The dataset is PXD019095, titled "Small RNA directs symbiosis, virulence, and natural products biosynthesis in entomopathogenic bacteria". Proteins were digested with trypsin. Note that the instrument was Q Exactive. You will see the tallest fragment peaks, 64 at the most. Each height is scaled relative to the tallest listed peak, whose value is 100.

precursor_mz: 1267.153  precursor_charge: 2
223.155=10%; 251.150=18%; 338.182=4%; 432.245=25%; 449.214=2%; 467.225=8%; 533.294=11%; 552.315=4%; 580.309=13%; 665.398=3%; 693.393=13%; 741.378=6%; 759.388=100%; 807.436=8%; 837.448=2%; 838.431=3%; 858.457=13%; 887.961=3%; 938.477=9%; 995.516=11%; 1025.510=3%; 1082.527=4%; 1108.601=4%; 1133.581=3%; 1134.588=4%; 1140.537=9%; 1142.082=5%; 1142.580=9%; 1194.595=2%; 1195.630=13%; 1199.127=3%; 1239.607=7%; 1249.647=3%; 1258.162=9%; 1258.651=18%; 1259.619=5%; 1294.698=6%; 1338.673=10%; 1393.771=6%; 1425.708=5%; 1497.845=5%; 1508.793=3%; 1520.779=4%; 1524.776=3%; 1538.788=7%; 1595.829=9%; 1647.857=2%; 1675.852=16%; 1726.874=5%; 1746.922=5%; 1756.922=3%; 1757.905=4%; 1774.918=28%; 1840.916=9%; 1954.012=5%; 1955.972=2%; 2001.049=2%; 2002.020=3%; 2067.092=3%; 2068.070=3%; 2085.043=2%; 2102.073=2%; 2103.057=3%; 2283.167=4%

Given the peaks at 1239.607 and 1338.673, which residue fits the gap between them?
The distance between the peaks is 99.066, which fits the residue mass of valine (V), 99.068.

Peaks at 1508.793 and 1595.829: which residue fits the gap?
Between the peaks lies a gap of 87.036, matching serine (S), for which the residue mass is 87.032.

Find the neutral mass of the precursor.
A neutral mass of 2532.291 Da follows from (m/z − 1.00728) × 2.

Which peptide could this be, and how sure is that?
HLSELLNMSDVVSLHVPETPSTK
How sure: 0.99

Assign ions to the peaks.
a2: 223.155
b2: 251.150
b3: 338.182
y4: 432.245
b4-H2O: 449.214
b4: 467.225
y5: 533.294
a5: 552.315
b5: 580.309
a6: 665.398
b6: 693.393
y7-H2O: 741.378
y7: 759.388
b7: 807.436
b15(2+): 838.431
y8: 858.457
b16(2+): 887.961
b8: 938.477
y9: 995.516
b9: 1025.510
y10: 1108.601
b10: 1140.537
y21(2+): 1142.082
y21(2+) 13C: 1142.580
y11: 1195.630
b11: 1239.607
prec-NH3(2+): 1258.651
y12: 1294.698
b12: 1338.673
y13: 1393.771
b13: 1425.708
y14: 1508.793
b14-H2O: 1520.779
b14: 1538.788
y15: 1595.829
a15: 1647.857
b15: 1675.852
y16: 1726.874
a16: 1746.922
b16-H2O: 1756.922
b16-NH3: 1757.905
b16: 1774.918
y17: 1840.916
y18: 1954.012
y19: 2067.092
y19 13C: 2068.070
b19-NH3: 2085.043
b19: 2102.073
b19 13C: 2103.057
y21: 2283.167

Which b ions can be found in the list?
b2, b3, b4, b5, b6, b7, b8, b9, b10, b11, b12, b13, b14, b15, b16 and b19.

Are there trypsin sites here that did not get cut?
Missed sites: 0.

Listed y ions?
y4, y5, y7, y8, y9, y10, y11, y12, y13, y14, y15, y16, y17, y18, y19 and y21.

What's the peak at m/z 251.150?
The ion b2 accounts for m/z 251.150: the first 2 residues (HL), charge 1+.